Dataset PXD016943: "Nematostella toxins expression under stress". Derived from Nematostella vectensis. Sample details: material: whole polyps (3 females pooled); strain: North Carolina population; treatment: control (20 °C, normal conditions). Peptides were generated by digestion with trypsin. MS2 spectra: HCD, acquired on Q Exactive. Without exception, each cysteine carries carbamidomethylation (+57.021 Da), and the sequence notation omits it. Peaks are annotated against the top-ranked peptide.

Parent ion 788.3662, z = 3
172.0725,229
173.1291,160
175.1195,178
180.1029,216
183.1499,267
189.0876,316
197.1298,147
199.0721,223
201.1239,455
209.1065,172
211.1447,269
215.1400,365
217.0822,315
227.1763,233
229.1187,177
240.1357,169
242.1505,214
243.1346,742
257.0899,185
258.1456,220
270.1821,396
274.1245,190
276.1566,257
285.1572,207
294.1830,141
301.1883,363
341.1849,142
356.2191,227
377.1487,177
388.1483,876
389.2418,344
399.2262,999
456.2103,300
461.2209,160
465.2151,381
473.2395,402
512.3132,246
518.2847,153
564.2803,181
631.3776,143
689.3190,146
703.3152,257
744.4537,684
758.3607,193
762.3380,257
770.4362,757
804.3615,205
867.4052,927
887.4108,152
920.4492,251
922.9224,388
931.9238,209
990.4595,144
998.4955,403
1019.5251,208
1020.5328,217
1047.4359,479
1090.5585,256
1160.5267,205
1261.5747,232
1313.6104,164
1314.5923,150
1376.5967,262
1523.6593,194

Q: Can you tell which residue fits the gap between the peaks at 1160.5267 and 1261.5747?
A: The observed gap, 101.0480, agrees with the residue mass of threonine (T), 101.0477.

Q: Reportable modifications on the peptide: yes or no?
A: No, there is none to report.

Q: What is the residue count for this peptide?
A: 21 residues in total.

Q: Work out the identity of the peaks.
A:
mz,ion
465.2151,y4
564.2803,y5
758.3607,y7
887.4108,y8
1047.4359,y9
1160.5267,y10
1261.5747,y11
1376.5967,y12
1523.6593,y13
762.3380,y13^2
867.4052,y15^2
931.9238,y16^2
217.0822,b2
388.1483,b4
201.1239,y2-NH3
922.9224,y16-H2O^2
199.0721,b2-H2O
189.0876,a2
285.1572,internal NGI
473.2395,internal PLFD

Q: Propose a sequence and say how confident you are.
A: DTNGIEPLFDTICEGHVSCAK
Conf.: secure, 99%
Alternatives: n/a

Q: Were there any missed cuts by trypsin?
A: It has none.

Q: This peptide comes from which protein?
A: Myotrophin (NEMVEDRAFT_v1g241764, A7RZH7), residues 65 to 85.